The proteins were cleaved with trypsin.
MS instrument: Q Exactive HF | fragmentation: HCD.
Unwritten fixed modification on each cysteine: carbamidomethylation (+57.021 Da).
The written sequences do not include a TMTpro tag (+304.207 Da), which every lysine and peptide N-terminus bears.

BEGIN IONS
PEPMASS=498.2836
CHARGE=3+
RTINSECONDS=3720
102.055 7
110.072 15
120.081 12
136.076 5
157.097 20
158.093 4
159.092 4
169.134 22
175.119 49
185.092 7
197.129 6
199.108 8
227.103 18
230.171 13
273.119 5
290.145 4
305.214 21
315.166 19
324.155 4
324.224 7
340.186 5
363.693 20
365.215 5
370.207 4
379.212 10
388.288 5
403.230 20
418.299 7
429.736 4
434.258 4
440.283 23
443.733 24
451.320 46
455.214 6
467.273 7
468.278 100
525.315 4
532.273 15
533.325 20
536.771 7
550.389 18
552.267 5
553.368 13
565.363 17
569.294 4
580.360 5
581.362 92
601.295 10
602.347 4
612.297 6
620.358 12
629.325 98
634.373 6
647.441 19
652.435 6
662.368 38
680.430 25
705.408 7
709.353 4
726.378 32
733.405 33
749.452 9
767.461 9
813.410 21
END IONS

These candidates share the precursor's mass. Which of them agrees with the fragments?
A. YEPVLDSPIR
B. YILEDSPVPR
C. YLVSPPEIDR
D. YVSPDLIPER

The answer is YLVSPPEIDR, option C. The matched b and y ions number 2 for A, 3 for B, 13 for C and 2 for D.

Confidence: 99%
Ions assigned: 468.278 [b1] | 629.325 [y5] | 581.362 [b2] | 175.119 [y1] | 726.378 [y6] | 680.430 [b3] | 440.283 [a1] | 305.214 [whole tag] | 813.410 [y7] | 157.097 [internal SP-28] | 403.230 [y3] | 363.693 [y6^2] | 315.166 [y5^2] | 227.103 [internal PE] | 532.273 [y4] | 553.368 [a2] | 749.452 [b4-18] | 767.461 [b4] | 199.108 [internal PE-28] | 102.055 [imm E] | 185.092 [internal SP] | 612.297 [y5-17] | 652.435 [a3] | 455.214 [internal PEID] | 552.267 [internal PPEID] | 136.076 [imm Y] | 340.186 [internal PEI] | 273.119 [y2-17] | 158.093 [y1-17] | 324.155 [internal PPE] | 290.145 [y2] | 709.353 [y6-17]